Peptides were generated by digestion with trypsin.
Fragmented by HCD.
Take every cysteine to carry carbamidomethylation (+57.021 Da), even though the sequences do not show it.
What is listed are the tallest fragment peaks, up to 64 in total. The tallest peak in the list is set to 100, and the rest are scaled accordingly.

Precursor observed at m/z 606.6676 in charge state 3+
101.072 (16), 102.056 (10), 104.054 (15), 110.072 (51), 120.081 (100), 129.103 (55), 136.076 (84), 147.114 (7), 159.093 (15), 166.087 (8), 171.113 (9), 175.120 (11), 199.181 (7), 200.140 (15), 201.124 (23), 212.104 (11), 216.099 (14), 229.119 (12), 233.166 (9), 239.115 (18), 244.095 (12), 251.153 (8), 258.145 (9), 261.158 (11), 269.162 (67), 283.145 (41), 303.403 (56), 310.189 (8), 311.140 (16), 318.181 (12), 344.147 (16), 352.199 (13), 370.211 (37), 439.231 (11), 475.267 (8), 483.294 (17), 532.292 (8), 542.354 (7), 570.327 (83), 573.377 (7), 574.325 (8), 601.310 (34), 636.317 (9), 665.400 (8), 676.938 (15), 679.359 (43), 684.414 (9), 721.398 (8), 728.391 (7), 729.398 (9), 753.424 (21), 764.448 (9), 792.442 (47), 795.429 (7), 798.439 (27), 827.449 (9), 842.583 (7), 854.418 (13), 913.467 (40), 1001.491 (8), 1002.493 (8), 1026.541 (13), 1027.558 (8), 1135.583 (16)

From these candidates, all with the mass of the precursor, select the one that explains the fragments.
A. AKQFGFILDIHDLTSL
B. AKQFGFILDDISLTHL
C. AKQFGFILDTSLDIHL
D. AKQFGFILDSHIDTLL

Option B, AKQFGFILDDISLTHL. Count the b and y ions that match: 9 for A, 13 for B, 10 for C and 9 for D.

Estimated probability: 99%
Fragment matches: 101.072 imm(Q), 110.072 imm(H), 120.081 imm(F), 200.140 b2, 201.124 int. IS, 229.119 int. LD, 233.166 int. FI-CO, 239.115 int. TH, 251.153 y2-H2O, 261.158 int. FI, 269.162 y2, 310.189 b3-H2O, 318.181 int. GFI, 344.147 int. LDD, 352.199 y3-H2O, 370.211 y3, 439.231 int. SLTH, 475.267 b4, 483.294 y4, 532.292 b5, 570.327 y5, 665.400 y6-H2O, 679.359 b6, 764.448 a7, 792.442 b7, 798.439 y7, 913.467 y8, 1026.541 y9, 1135.583 b10